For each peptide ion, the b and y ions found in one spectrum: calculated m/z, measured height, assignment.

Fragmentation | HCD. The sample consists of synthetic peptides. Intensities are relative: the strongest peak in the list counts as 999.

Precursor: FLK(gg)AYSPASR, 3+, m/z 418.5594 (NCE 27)
175.119 50 y1
215.624 519 y4^2
259.140 60 y5^2
261.160 80 b2
262.151 70 y2
333.188 260 y3
412.719 10 b6^2
430.241 999 y4
497.259 60 y8^2
503.298 40 b3
517.273 270 y5
553.801 10 y9^2
574.335 40 b4
680.336 90 y6
737.398 70 b5
751.373 60 y7
824.430 40 b6

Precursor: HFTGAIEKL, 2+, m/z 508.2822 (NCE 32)
132.102 110 y1
260.197 539 y2
285.135 999 b2
386.182 90 b3
389.239 150 y3
442.735 40 b8^2
502.324 50 y4
514.241 699 b5
573.361 10 y5
627.325 589 b6
630.382 70 y6
731.430 260 y7
756.367 559 b7
878.498 180 y8
884.462 40 b8

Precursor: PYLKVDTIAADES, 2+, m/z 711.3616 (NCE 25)
106.050 30 y1
235.092 160 y2
261.123 200 b2
350.119 180 y3
374.207 80 b3
421.157 100 y4
465.768 50 b8^2
492.194 220 y5
501.287 190 b9^2
502.302 60 b4
536.805 130 b10^2
594.319 999 b11^2
601.371 40 b5
605.278 40 y6
658.840 529 b12^2
706.325 20 y7
716.398 90 b6
817.445 80 b7
920.421 10 y9
930.529 340 b8
1001.567 250 b9
1048.516 40 y10
1072.604 230 b10
1161.600 70 y11
1187.631 200 b11
1324.663 30 y12

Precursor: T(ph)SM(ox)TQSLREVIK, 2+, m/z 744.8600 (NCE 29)
147.113 639 y1
260.197 539 y2
359.265 100 y3
486.795 30 y8^2
488.308 60 y4
537.319 200 y9^2
610.837 230 y10^2
644.409 110 y5
654.353 999 y11^2
757.493 70 y6
844.525 260 y7
972.584 100 y8
1073.631 490 y9
1229.523 50 b10
1307.699 60 y11
1342.607 30 b11

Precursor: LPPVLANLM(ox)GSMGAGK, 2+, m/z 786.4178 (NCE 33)
147.113 100 y1
204.134 90 y2
211.144 330 b2
275.171 40 y3
308.197 70 b3
332.193 90 y4
407.265 200 b4
463.233 70 y5
520.349 70 b5
550.265 20 y6
591.386 60 b6
607.287 90 y7
681.349 100 y14^2
705.429 30 b7
729.876 999 y15^2
754.322 80 y8
867.406 50 y9
981.449 80 y10
1052.486 180 y11
1165.570 110 y12
1264.639 30 y13
1361.692 440 y14
1458.744 20 y15